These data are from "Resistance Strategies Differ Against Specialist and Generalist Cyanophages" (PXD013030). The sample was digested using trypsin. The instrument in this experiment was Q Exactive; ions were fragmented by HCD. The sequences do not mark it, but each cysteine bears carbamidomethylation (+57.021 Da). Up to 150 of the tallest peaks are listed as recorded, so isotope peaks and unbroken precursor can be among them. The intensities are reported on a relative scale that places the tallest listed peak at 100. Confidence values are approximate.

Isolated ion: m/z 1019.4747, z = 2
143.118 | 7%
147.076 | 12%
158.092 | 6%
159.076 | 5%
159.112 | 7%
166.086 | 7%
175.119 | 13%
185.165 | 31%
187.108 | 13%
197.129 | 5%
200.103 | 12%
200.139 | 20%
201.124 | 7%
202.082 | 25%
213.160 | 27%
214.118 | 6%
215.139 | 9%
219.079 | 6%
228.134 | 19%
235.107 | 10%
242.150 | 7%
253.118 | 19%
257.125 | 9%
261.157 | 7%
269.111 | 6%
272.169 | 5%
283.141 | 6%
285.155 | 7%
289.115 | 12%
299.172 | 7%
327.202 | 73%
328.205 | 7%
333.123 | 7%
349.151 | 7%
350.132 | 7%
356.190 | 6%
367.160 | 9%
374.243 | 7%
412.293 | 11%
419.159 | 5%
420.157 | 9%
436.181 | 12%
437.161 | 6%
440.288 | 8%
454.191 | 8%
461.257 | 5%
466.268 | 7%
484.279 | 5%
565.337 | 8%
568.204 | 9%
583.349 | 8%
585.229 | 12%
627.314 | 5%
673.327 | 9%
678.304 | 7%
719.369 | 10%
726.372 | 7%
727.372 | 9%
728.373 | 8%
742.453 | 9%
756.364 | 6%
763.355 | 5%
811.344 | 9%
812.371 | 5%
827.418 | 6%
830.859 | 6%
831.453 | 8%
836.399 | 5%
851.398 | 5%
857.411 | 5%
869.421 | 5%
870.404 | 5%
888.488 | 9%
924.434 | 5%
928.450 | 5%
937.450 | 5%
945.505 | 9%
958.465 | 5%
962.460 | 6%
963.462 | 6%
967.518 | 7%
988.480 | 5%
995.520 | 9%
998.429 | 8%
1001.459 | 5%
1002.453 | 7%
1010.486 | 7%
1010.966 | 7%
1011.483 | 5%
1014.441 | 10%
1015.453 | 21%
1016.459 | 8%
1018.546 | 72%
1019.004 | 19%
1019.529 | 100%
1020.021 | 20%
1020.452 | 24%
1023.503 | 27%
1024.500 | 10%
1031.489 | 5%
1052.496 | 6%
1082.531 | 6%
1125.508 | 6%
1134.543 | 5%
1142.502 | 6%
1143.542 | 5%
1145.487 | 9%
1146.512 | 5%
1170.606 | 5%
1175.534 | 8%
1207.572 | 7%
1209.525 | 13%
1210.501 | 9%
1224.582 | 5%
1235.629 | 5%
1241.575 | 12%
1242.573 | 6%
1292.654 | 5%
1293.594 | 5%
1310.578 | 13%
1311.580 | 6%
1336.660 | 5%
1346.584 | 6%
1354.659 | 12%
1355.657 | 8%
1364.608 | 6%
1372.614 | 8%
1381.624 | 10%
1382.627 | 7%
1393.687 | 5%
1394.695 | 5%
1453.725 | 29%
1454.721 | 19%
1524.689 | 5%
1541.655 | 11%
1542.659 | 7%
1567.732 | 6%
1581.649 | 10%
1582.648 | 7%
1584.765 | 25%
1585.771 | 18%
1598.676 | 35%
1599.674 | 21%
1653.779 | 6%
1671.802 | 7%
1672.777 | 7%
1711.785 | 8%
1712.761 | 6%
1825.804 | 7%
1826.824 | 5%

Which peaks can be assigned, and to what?
166.086 y1 +F, 253.118 y2 +S, 367.160 y3 +N, 454.191 y4 +S, 585.229 y5 +M, 1015.453 y9, 1209.525 y11 +GH, 1310.578 y12 +T, 1381.624 y13 +A, 1541.655 y14 +C, 1598.676 y15 +G, 1711.785 y16 +L, 1825.804 y17 +N, 213.160 b2 +LV, 327.202 b3 +N, 440.288 b4 +L, 1023.503 b10, 1207.572 b12 +PS, 1354.659 b13 +F, 1453.725 b14 +V, 727.372 b14++, 1584.765 b15 +M, 1671.802 b16 +S, 836.399 b16++, 235.107 y2-H2O, 349.151 y3-H2O, 350.132 y3-NH3, 436.181 y4-H2O, 437.161 y4-NH3, 568.204 y5-NH3, 998.429 y9-NH3, 1364.608 y13-NH3, 1581.649 y15-NH3, 869.421 b9-NH3, 1336.660 b13-H2O, 1567.732 b15-NH3, 1653.779 b16-H2O, 185.165 a2, 412.293 a4, 1010.486 parent-H2O++, 1010.966 parent-NH3++, 159.076 int. TG, 200.139 int. NL-CO, 202.082 int. SN, 214.118 int. VN, 219.079 int. MS, 228.134 int. NL, 285.155 int. NLG, 289.115 int. SNS, 333.123 int. CAT, 420.157 int. MSNS, 328.205 b3 iso1, 1016.459 y9 iso1, 1024.500 b10 iso1, 1311.580 y12 iso1, 1355.657 b13 iso1, 1382.627 y13 iso1, 1454.721 b14 iso1, 1542.659 y14 iso1, 1582.648 y15-NH3 iso1, 1585.771 b15 iso1, 1599.674 y15 iso1

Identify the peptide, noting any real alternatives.
LVNLGCATGHPSFVMSNSF
Posterior probability: 99%
Could also be: none

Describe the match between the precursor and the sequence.
Calc. m/z 1019.4797, error -4.9 ppm.

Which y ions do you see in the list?
y1, y2, y3, y4, y5, y9, y11, y12, y13, y14, y15, y16 and y17.